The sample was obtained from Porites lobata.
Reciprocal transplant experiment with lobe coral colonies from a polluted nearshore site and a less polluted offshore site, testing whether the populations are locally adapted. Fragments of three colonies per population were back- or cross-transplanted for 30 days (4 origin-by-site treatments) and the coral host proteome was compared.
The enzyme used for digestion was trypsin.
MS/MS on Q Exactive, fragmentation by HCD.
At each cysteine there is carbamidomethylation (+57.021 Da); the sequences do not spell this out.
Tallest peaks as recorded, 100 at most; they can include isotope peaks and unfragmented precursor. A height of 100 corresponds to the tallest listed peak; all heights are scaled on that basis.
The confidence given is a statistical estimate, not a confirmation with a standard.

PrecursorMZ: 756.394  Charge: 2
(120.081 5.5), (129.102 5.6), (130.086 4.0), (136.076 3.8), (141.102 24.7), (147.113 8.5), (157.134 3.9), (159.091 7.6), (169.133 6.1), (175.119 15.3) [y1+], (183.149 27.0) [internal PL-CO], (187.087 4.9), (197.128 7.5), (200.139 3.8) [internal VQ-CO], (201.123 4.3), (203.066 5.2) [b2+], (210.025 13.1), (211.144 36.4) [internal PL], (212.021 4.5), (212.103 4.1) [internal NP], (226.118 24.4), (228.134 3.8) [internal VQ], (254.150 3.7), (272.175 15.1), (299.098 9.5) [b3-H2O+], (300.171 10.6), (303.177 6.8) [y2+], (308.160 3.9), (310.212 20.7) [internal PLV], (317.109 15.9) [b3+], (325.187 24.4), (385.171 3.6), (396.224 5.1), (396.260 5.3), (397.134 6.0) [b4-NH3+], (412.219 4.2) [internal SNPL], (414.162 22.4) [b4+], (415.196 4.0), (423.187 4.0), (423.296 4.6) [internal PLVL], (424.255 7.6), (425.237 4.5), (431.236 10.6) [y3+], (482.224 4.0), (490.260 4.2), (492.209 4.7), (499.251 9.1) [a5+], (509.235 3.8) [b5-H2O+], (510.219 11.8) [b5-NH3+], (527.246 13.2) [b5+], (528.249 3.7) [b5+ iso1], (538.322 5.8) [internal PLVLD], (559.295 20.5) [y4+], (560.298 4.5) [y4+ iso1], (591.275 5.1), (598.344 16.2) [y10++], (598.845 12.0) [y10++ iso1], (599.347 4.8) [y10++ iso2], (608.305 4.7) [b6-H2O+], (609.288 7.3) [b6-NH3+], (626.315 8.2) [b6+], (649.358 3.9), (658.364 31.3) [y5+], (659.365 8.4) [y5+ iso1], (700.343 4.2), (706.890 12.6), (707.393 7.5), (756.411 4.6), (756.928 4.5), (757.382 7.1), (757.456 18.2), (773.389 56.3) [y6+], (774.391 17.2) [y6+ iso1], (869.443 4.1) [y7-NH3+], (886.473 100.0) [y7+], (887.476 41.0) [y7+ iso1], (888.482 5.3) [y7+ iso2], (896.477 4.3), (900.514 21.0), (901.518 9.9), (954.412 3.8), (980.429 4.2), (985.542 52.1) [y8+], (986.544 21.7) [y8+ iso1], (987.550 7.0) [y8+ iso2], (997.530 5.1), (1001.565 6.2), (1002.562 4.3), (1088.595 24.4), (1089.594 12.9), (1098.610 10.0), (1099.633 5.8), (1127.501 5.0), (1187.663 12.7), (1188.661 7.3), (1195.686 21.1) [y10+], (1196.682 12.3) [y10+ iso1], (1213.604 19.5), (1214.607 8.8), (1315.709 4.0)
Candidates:
- DSNPLVLDVQQQR [near certain]
PTMs: none; Molecular formula: C63H106N20O23; Bond coverage: 11 of 12; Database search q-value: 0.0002; Source protein: Aminopeptidase (PLOB_00050145, A0ABN8Q1J9); Organism: Porites lobata; Residues the ladder does not order: D1-S2
Probable second peptide in the scan: VPQVSTPTLVEVSR, charge 2, m/z 756.43; its peaks: 197.128 is b2+, 325.187 is b3+, 424.255 is b4+, 490.260 is y4+, 900.514 is y8+, 1001.565 is y9+, 1088.595 is y10+, 1187.663 is y11+